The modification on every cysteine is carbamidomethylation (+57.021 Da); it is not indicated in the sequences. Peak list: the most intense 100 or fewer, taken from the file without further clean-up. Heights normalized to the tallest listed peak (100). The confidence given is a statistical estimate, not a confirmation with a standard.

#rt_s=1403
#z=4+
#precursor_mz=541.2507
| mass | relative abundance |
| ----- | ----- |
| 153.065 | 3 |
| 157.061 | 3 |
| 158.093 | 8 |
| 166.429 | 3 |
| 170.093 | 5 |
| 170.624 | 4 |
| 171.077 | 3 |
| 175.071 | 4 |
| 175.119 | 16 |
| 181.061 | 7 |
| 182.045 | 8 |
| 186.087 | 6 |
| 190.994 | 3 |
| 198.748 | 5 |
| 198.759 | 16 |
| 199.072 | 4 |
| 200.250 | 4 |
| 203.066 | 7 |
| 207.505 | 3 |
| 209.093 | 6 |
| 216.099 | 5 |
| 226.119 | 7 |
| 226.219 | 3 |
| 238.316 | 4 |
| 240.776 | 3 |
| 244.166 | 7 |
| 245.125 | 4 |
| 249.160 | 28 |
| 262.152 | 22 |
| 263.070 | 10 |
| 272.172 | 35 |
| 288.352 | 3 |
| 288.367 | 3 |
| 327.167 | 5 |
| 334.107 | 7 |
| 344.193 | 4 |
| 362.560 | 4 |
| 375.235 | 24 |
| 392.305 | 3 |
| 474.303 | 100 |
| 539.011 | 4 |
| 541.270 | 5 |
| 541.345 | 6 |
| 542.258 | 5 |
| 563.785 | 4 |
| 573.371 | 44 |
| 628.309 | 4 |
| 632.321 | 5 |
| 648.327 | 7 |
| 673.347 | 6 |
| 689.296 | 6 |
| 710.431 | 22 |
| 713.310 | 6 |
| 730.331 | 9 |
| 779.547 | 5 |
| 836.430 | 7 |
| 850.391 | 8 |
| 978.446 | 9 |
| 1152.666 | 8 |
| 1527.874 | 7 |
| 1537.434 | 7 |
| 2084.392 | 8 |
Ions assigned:
ion	m/z
y_1	175.119
y_2	262.152
y_3	375.235
y_4	474.303
y_5	573.371
y_6	710.431
b_2	216.099
b_3	344.193
b_7	730.331
y_1-NH3	158.093
y_2-NH3	245.125
b_2-NH3	199.072
b_3-NH3	327.167
b_7-NH3	713.310
internal DS-CO	175.071
internal DS	203.066
internal DM(ox)	263.070
Candidate sequences:
1. TNKVDGDM(ox)DSDSGNHVVISR - fairly confident
Molecular formula: C85H140N28O36S
Monoisotopic mass: 2160.9706 Da
Error: +1.4 ppm
Share of listed intensity explained: 50%
Cleavages seen: 9 of 19
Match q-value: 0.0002
Protein: Transmembrane protein (G4M062)
Protein's organism: Schistosoma mansoni
Measured neutral mass: 2160.974 Da

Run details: Species: Schistosoma mansoni. The sample: material: esophageal fragment; time: adult, 45 days after mouse infection. Digested with trypsin.